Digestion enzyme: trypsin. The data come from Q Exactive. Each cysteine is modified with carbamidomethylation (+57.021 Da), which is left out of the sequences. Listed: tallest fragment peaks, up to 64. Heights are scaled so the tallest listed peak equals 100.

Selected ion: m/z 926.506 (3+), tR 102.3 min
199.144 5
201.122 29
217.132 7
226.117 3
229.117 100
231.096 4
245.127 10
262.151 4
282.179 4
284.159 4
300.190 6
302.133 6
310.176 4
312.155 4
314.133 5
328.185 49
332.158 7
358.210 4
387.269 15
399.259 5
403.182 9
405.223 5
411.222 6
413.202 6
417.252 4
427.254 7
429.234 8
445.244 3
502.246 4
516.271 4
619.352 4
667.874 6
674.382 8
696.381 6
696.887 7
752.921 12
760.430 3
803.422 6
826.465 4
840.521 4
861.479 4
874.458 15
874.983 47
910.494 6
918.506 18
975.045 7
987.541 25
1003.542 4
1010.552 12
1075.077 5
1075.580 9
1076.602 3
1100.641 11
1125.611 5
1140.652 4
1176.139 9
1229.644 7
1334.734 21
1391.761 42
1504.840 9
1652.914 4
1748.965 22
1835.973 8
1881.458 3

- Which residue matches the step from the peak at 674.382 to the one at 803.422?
  Measured gap 129.040 versus residue mass 129.043: a match to glutamate (E).

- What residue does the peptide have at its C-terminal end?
  Arginine (R)

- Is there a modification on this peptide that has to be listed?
  No modification to report.

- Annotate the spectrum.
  [(387.269, "y3 +VLR"), (674.382, "y6 +ATD"), (803.422, "y7 +E"), (874.458, "y8 +A"), (987.541, "y9 +L"), (1100.641, "y10 +I"), (619.352, "y11++ +H"), (1334.734, "y12 +P"), (667.874, "y12++"), (1391.761, "y13 +G"), (696.381, "y13++"), (1504.840, "y14 +I"), (752.921, "y14++"), (826.465, "y15++ +F"), (1748.965, "y16 +P"), (874.983, "y16++"), (1835.973, "y17 +S"), (918.506, "y17++"), (975.045, "y18++ +L"), (1010.552, "y19++ +A"), (1075.077, "y20++ +E"), (1125.611, "y21++ +T"), (1176.139, "y22++ +T"), (229.117, "b2 +VE"), (328.185, "b3 +V"), (427.254, "b4 +V"), (310.176, "b3-H2O"), (201.122, "a2"), (300.190, "a3"), (399.259, "a4"), (199.144, "internal VV"), (217.132, "internal PF-CO"), (231.096, "internal TE"), (245.127, "internal PF"), (302.133, "internal TEA"), (332.158, "internal SPF"), (358.210, "internal PFI"), (403.182, "internal TTEA"), (405.223, "internal IGPH"), (429.234, "internal EVVT"), (445.244, "internal LSPF"), (696.887, "y13++ isotope"), (1075.580, "y20++ isotope")]

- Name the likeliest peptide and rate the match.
  VEVVTTEALSPFIGPHILAEATDVLR (99%)